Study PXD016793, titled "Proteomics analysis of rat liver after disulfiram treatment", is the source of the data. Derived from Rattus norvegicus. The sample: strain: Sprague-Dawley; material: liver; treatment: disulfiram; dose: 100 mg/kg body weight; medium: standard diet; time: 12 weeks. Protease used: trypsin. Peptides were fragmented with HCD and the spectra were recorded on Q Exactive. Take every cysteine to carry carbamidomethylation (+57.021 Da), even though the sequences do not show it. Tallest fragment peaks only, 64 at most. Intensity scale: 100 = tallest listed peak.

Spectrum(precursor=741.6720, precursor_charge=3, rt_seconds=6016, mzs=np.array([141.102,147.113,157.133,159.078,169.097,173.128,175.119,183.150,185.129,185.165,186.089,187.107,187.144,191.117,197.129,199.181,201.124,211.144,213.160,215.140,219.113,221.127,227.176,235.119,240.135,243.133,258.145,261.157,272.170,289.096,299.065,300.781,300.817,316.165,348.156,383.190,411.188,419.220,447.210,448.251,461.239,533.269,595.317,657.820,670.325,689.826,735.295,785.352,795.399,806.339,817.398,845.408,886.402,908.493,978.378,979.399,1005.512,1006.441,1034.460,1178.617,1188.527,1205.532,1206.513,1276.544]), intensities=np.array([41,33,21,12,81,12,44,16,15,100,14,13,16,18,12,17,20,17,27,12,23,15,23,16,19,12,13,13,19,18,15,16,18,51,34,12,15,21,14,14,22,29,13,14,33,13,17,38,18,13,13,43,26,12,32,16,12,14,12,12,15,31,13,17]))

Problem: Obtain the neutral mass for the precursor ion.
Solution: 2221.994 Da, obtained as 3 × (m/z − 1.00728).

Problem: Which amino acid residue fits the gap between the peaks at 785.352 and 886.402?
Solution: The match is threonine (T): gap 101.050, residue mass 101.048.

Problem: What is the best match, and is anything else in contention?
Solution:
#1 VIPAFMCQAGDFTN(deam)HNGTGGK [0.98]

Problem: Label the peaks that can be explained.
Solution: 185.165: a2, 316.165: internal-PAF, 785.352: y8, 670.325: y7, 147.113: y1, 1205.532: y12, 533.269: y6, 213.160: b2, 886.402: y9, 419.220: y5, 1276.544: y13, 735.295: internal-PAFMCQ, 261.157: y3, 187.107: y2-NH3

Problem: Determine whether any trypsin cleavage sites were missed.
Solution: Missed sites: 0.

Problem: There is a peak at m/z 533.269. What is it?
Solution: The signal at m/z 533.269 is annotated y6: the last 6 residues (NGTGGK), charge 1+.